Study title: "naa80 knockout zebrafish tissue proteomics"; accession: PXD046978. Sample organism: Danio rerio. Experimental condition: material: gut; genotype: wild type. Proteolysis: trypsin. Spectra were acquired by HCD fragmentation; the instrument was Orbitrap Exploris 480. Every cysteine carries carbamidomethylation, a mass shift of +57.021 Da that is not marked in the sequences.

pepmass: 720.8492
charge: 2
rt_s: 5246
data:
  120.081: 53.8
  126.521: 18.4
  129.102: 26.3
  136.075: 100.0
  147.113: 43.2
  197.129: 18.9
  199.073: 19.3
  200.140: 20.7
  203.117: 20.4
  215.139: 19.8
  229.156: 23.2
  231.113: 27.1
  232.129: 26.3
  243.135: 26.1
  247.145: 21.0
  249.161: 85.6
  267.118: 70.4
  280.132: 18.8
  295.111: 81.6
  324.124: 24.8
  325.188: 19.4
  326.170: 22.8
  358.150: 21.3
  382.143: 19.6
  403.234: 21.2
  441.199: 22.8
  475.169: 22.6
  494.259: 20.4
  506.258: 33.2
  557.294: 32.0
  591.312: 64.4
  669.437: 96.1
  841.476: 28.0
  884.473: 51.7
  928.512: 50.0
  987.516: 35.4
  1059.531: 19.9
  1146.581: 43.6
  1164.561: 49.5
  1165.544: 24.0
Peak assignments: y(1) at 147.113, y(6) at 669.437, y(8) at 841.476, y(9) at 928.512, y(11) at 1146.581, b(2) at 295.111, b(3) at 382.143, y(1)-H2O at 129.102, y(2)-NH3 at 229.156, b(2)-CH4SO at 231.113, a(2) at 267.118, internal PIN at 325.188, internal DPI at 326.170, immonium F at 120.081
Call: M(ox)FSMSGDPINVVK
Confidence in the match: 99%
Error: +3.5 ppm
Bond coverage: 6 of 12
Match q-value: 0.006
Protein's organism: Danio rerio
Order not fixed by the main ion series: M1-F2, G6-D7, P8-V12